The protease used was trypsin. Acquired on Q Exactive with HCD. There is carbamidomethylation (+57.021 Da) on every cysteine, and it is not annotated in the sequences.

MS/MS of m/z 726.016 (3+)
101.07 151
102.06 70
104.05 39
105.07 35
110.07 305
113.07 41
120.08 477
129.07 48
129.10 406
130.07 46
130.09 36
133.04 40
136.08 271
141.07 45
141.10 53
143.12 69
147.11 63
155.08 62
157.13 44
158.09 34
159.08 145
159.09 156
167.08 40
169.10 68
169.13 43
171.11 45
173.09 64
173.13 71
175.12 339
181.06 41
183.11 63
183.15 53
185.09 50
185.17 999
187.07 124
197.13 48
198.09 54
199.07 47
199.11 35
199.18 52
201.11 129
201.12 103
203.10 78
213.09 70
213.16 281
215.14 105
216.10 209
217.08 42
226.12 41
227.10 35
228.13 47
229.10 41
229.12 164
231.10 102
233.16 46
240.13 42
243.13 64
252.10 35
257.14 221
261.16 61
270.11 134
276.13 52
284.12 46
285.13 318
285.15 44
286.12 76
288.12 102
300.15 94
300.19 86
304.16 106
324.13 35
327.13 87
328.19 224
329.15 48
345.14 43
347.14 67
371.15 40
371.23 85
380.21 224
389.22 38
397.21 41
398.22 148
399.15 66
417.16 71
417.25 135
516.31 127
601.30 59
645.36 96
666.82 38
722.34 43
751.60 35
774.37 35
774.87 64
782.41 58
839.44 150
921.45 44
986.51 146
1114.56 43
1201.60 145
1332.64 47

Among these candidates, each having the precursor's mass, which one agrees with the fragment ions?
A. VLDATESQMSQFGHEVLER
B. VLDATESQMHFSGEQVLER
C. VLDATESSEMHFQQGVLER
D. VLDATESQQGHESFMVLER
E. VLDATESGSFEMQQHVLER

VLDATESQMSQFGHEVLER, choice A. b and y ions matched to peaks: 16 for A, 11 for B, 7 for C, 9 for D and 7 for E.

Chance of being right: 99%
Assignments:
175.12	y1 +R
304.16	y2 +E
417.25	y3 +L
516.31	y4 +V
645.36	y5 +E
782.41	y6 +H
839.44	y7 +G
986.51	y8 +F
1114.56	y9 +Q
1201.60	y10 +S
601.30	y10(2+)
1332.64	y11 +M
666.82	y11(2+)
774.37	y13(2+) +SQ
213.16	b2 +VL
328.19	b3 +D
158.09	y1-NH3
722.34	y12-NH3(2+)
185.17	a2
300.19	a3
270.11	int DAT-H2O
288.12	int DAT
300.15	int LDA
324.13	int GHE
327.13	int ESQ-H2O
345.14	int ESQ
347.14	int SQM
417.16	int DATE
101.07	Q immonium
102.06	E immonium
104.05	M immonium
110.07	H immonium
120.08	F immonium
774.87	y13(2+)+i